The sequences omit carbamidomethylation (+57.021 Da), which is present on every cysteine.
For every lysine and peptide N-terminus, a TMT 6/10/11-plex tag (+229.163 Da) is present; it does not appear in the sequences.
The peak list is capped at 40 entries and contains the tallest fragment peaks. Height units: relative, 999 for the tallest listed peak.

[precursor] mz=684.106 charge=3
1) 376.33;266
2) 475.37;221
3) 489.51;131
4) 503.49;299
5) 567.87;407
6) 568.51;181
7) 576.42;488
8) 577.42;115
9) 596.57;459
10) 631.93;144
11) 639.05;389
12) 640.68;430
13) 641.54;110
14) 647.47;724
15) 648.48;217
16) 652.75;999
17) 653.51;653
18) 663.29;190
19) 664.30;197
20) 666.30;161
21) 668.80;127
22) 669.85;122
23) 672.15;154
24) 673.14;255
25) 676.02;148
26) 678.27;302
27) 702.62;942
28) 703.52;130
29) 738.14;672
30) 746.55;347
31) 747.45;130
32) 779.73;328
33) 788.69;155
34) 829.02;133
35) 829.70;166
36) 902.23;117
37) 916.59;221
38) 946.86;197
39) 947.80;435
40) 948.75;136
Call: LKPAHEGLVATVK (prob. 0.99)
Intensity explained: 60%
Bond coverage: 9 of 12
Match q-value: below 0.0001
Peak labels: 652.75 is b8++ | 702.62 is b9++ | 647.47 is y4 | 738.14 is b10++ | 576.42 is y3 | 596.57 is b7++ | 567.87 is b6++ | 746.55 is y5 | 678.27 is parent-H2O+++ | 503.49 is b5++ | 376.33 is y1 | 475.37 is y2 | 916.59 is y7 | 648.48 is y4 isotope | 788.69 is b11++ | 676.02 is y11++ | 829.02 is b12-H2O++ | 747.45 is y5 isotope | 577.42 is y3 isotope

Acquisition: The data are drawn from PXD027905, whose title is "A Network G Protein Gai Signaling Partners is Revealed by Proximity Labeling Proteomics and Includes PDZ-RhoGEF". organism=Homo sapiens. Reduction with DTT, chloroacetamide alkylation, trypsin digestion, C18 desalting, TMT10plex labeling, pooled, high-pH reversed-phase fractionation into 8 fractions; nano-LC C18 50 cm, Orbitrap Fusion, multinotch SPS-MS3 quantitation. Digestion protease: trypsin. MS2 spectra: CID, acquired on Orbitrap Fusion. Fragment masses are of low resolution, good to about 0.5 m/z.